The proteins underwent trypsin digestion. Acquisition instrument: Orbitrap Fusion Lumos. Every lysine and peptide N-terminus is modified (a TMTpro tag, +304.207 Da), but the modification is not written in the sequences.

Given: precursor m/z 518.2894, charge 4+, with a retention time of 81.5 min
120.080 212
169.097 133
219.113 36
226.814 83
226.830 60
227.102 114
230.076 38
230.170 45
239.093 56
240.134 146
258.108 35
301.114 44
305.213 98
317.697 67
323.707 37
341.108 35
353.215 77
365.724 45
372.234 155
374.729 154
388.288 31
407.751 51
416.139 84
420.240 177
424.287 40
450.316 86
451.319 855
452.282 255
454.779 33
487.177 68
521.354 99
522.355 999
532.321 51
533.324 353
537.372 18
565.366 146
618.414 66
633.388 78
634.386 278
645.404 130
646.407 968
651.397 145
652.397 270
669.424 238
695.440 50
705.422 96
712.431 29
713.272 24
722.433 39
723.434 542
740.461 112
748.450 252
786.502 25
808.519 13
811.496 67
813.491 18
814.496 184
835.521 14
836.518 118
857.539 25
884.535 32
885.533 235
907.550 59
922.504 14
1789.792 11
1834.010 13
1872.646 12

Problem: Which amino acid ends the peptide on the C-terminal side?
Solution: Lysine, written K.

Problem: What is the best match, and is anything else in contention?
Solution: FLSALAGENDPEAK [firm]

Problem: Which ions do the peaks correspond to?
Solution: 451.319 [y1] | 522.355 [y2] | 651.397 [y3] | 748.450 [y4] | 374.729 [y4(2+)] | 452.282 [b1] | 565.366 [b2] | 652.397 [b3] | 723.434 [b4] | 836.518 [b5] | 907.550 [b6] | 633.388 [y3-18] | 365.724 [y4-18(2+)] | 634.386 [b3-18] | 705.422 [b4-18] | 424.287 [a1] | 537.372 [a2] | 695.440 [a4] | 808.519 [a5] | 227.102 [int PE] | 230.076 [int ND] | 258.108 [int AGE] | 301.114 [int GEN] | 416.139 [int GEND] | 120.080 [imm(F)] | 305.213 [cleaved tag]